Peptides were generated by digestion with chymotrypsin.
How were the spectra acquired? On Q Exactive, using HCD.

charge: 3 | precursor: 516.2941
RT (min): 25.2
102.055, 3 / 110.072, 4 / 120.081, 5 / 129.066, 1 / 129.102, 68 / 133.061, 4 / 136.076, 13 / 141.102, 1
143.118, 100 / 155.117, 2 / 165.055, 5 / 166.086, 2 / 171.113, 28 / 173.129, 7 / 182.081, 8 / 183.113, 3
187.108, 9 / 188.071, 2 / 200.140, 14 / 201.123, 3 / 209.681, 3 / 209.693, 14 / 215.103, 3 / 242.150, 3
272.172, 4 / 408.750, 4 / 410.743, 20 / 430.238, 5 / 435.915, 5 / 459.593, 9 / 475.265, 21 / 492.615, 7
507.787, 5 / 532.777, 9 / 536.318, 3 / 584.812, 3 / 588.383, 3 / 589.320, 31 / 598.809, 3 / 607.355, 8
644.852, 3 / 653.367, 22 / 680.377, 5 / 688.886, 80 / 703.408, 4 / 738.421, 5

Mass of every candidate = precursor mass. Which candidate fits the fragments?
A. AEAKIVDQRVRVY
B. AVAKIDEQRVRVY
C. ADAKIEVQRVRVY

AVAKIDEQRVRVY, listed as B.

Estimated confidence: high
Assigned peaks: 102.055 = E immonium, 136.076 = Y immonium, 143.118 = a(2), 171.113 = b(2), 182.081 = y(1), 200.140 = internal AK, 242.150 = b(3), 410.743 = y(6) 2+, 435.915 = y(10) 3+, 459.593 = y(11) 3+, 475.265 = y(7) 2+, 492.615 = y(12) 3+, 532.777 = y(8) 2+, 536.318 = y(4), 589.320 = y(9) 2+, 644.852 = y(10)-NH3 2+, 653.367 = y(10) 2+, 680.377 = y(11)-NH3 2+, 688.886 = y(11) 2+, 738.421 = y(12) 2+